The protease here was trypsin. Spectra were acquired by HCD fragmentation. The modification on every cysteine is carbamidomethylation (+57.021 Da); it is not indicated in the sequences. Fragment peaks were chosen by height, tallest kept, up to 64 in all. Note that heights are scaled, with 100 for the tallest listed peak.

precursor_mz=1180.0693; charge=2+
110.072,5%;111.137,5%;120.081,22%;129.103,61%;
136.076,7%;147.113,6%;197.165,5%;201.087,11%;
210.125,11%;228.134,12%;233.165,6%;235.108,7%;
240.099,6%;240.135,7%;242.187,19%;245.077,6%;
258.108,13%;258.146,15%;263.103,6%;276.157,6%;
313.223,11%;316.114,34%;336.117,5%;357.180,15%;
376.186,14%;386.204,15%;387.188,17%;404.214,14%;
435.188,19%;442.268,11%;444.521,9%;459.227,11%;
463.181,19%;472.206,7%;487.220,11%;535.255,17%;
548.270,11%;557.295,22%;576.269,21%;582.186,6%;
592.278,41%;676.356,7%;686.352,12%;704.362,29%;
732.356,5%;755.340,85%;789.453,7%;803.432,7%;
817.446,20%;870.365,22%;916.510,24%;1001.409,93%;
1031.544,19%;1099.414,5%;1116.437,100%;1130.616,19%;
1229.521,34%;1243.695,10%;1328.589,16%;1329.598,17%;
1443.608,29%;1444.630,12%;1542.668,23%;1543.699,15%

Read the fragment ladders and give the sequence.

The precursor ion at m/z 1180.0693 carries charge 2+, so its neutral mass is 2358.124 Da.

y series (read from the C-terminus; start 19.018, water plus a proton):
y1 147.113: +128.095 = K
y2 276.157: +129.044 = E
y3 404.214: +128.057 = Q
y4 535.255: +131.041 = M
y5 592.278: +57.023 = G
y6 755.340: +163.062 = Y
y7 870.365: +115.025 = D
y8 1001.409: +131.044 = M
y9 1116.437: +115.028 = maybe D
y10 1229.521: +113.084 = L/I
y11 1328.589: +99.068 = V
y12 1443.608: +115.019 = D
Delta mass, final y ion to intact peptide (MH+): 915.52 = an unassigned stretch

From a start of one proton (1.007), the b ions read from the N-terminal end:
b2 242.187: +241.180 = a gap, perhaps K + L/I
b3 313.223: +71.036 = A
b4 442.268: +129.045 = E
b5 557.295: +115.027 = D
b6 704.362: +147.067 = F
b7 817.446: +113.084 = L/I
b8 916.510: +99.064 = V
b9 1031.544: +115.034 = D
b10 1130.616: +99.072 = V
b11 1243.695: +113.079 = L/I

So far the sequence reads (241.180 Da)AEDFLVDVL(115.028 Da)MDYGMQEK, with masses in place of the unread parts. I and L are not distinguished.

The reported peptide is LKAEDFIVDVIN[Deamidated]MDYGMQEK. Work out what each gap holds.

241.180 = LK (calculated 241.179)
115.028 = N[Deamidated] (calculated 115.027)
The peptide's calculated mass is 2358.112 Da.

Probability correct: 99%
Interpreted peaks:
120.08	imm F
129.10	y1-H2O
136.08	imm Y
147.11	y1
201.09	internal-AE
235.11	internal-DF-CO
240.10	internal-QE-H2O
242.19	b2
245.08	internal-ED
258.11	internal-QE
258.15	y2-H2O
263.10	internal-DF
276.16	y2
313.22	b3
316.11	internal-AED
336.12	internal-DYG
376.19	internal-DFI
386.20	y3-H2O
387.19	y3-NH3
404.21	y3
442.27	b4
459.23	internal-VIN[Deamidated]M
463.18	internal-AEDF
535.26	y4
557.30	b5
592.28	y5
686.35	b6-H2O
704.36	b6
755.34	y6
789.45	a7
817.45	b7
870.37	y7
916.51	b8
1001.41	y8
1031.54	b9
1099.41	y9-NH3
1116.44	y9
1130.62	b10
1229.52	y10
1243.70	b11
1328.59	y11
1329.60	y11 13C
1443.61	y12